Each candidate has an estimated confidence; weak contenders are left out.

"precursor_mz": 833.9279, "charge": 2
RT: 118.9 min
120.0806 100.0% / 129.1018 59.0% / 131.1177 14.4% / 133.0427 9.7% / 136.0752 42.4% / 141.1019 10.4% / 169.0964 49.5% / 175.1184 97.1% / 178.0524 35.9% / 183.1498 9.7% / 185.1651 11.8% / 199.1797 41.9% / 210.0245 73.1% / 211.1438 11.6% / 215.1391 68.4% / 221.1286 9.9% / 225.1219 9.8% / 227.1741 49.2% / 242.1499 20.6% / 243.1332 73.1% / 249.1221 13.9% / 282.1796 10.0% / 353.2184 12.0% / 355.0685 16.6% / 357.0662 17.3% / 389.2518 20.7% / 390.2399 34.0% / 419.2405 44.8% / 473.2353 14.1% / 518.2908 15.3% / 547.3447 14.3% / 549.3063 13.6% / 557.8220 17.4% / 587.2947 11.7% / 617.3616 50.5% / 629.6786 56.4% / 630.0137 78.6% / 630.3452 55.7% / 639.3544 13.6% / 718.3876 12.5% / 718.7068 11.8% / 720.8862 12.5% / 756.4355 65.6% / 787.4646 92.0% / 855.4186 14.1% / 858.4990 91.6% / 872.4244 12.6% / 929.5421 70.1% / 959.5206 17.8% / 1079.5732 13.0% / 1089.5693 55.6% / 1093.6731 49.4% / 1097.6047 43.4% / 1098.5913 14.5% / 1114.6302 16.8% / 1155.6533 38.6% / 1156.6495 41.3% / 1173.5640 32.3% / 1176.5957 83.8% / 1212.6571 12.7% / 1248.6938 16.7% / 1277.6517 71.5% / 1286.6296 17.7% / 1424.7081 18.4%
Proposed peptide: ELFTSC[Carbamidomethyl]AAGIVETLR
Confidence in the match: 99%
Alternatives: none found
PTMs: carbamidomethylation on C6
Formula: C72H119N19O24S
Precursor error: +1.0 ppm
Share of listed intensity explained: 44%
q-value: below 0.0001
Peak assignments:
120.08  imm F
133.04  imm C(cam)
175.12  y1
215.14  a2
221.13  internal-FT-CO
225.12  b2-H2O
242.15  internal-AGI
243.13  b2
249.12  internal-FT
389.25  y3
473.24  b4-H2O
518.29  y4
617.36  y5
787.46  y7
858.50  y8
929.54  y9
1089.57  y10
1176.60  y11
1277.65  y12
1424.71  y13

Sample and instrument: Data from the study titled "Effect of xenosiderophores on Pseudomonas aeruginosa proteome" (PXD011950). The sample derives from Pseudomonas aeruginosa PAO1. Conditions of this sample: strain: PAO1; material: cell lysate; medium: iron-starvation medium. Protease for the digest: trypsin. The experiment used Q Exactive as its mass spectrometer.